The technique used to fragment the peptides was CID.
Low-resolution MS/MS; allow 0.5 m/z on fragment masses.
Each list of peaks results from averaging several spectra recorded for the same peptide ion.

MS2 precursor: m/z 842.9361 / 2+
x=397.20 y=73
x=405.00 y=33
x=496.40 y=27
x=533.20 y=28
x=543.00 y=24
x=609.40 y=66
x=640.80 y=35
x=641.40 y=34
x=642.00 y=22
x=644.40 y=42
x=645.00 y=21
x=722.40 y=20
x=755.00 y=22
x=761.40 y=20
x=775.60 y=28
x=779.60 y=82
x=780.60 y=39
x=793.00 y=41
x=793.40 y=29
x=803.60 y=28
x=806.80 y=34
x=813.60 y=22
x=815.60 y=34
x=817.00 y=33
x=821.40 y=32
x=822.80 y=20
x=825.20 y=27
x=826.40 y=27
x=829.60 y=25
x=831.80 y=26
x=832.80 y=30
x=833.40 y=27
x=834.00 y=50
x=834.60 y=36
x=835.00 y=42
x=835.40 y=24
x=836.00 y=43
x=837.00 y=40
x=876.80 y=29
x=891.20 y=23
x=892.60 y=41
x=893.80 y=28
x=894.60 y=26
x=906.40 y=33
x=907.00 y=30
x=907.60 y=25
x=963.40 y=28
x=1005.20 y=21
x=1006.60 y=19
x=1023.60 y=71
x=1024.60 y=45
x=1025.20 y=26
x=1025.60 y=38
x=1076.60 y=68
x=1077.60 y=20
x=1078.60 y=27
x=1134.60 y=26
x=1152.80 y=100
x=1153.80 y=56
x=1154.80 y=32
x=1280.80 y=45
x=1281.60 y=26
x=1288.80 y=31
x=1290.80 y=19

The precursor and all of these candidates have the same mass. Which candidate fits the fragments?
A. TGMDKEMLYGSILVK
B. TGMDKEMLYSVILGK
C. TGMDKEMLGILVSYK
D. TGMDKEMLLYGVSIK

C - TGMDKEMLGILVSYK. Number of matched b and y ions: 11 for A, 11 for B, 18 for C and 11 for D.

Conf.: very high, 99%
Assignments: 397.20: y(3)+ +SYK; 496.40: y(4)+ +V; 609.40: y(5)+ +L; 722.40: y(6)+ +I; 779.60: y(7)+ +G; 892.60: y(8)+ +L; 1023.60: y(9)+ +M; 1152.80: y(10)+ +E; 1280.80: y(11)+ +K; 533.20: b(5)+; 793.40: b(7)+ +EM; 906.40: b(8)+ +L; 963.40: b(9)+ +G; 1076.60: b(10)+ +I; 1288.80: b(12)+ +LV; 645.00: b(12)++; 1006.60: y(9)-NH3+; 644.40: b(6)-H2O+; 834.00: prec-H2O++; 780.60: y(7)+ isotope; 1024.60: y(9)+ isotope; 1077.60: b(10)+ isotope; 1153.80: y(10)+ isotope